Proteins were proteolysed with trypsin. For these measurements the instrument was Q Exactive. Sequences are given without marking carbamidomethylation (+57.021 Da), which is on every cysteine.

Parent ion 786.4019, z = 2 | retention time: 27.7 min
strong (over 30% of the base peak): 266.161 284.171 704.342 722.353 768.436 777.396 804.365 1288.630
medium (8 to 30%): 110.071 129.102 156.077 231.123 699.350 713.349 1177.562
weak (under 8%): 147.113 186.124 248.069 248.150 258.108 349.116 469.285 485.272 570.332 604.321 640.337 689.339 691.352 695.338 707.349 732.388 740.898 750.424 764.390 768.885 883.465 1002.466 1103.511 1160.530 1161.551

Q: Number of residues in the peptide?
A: Its length is 14 residues.

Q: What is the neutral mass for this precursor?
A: 1570.789 Da [(m/z − 1.00728) × 2].

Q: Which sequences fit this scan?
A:
1. SCTLARDPTTGKHK (0.95)

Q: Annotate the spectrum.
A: 110.071 = imm H, 129.102 = y1-H2O, 147.113 = y1, 186.124 = internal GK, 248.069 = b2, 266.161 = y2-H2O, 284.171 = y2, 349.116 = b3, 469.285 = y4, 485.272 = internal PTTGK, 570.332 = y5, 689.339 = b6, 704.342 = b13-H2O++, 713.349 = b13++, 750.424 = y7-H2O, 768.436 = y7, 777.396 = p-H2O++, 804.365 = b7, 883.465 = y8, 1002.466 = b9, 1103.511 = b10, 1160.530 = b11, 1288.630 = b12

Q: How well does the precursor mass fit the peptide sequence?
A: Against the calculated m/z of 786.4016, the error is +0.4 ppm.

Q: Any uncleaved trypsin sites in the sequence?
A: 2, located after R6 and K12.

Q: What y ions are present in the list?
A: y1, y2, y4, y5, y7 and y8.

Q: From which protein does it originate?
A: Poly(U)-binding-splicing factor PUF60 (PUF60, Q9UHX1, Homo sapiens), residues 254 to 267 (other genes whose proteins hold it: 1).